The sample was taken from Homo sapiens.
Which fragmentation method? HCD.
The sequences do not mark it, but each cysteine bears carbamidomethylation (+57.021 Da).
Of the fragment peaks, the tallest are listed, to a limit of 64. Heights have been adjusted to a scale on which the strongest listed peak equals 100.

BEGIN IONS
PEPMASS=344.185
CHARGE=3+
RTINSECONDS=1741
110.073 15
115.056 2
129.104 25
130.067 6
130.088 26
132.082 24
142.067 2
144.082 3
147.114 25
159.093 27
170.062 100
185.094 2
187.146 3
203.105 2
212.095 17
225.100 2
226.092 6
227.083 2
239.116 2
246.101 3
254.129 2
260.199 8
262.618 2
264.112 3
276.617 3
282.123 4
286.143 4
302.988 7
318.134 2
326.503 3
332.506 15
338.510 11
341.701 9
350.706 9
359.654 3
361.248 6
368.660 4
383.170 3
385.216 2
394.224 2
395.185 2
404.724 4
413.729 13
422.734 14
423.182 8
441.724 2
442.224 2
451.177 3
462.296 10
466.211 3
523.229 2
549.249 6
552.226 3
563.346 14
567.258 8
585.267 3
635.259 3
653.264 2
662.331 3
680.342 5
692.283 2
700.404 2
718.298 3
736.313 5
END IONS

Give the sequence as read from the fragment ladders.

Precursor neutral mass is 1029.533 Da (m/z 344.185, charge state 3+).

y ladder, read from the C-terminal end, beginning with water plus a proton (19.018):
y1 147.114: +128.096 = K
y2 260.199: +113.085 = L/I
y3 361.248: +101.049 = T
y4 462.296: +101.048 = T
y5 563.346: +101.050 = T
y6 700.404: +137.058 = H
From the final y ion to the full peptide (MH+): 330.14 = residues not identified by this step

The steps fix <330.14>HTTTLK, where a mass stands for residues that they leave open. L is written for L/I.

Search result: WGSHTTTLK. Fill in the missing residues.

WGS accounts for the 330.14 gap (calc. 330.133).
Peptide mass: 1029.524 Da (calculated).

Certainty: almost certain, 99%
Assigned peaks:
* 110.073 = immonium H
* 129.104 = y1-H2O
* 130.088 = y1-NH3
* 147.114 = y1
* 159.093 = immonium W
* 260.199 = y2
* 264.112 = int(GSH-H2O)
* 282.123 = int(GSH)
* 338.510 = parent-NH3^3
* 341.701 = y6-H2O^2
* 350.706 = y6^2
* 361.248 = y3
* 383.170 = int(GSHT)
* 385.216 = y7-H2O^2
* 394.224 = y7^2
* 413.729 = y8-H2O^2
* 422.734 = y8^2
* 462.296 = y4
* 563.346 = y5
* 700.404 = y6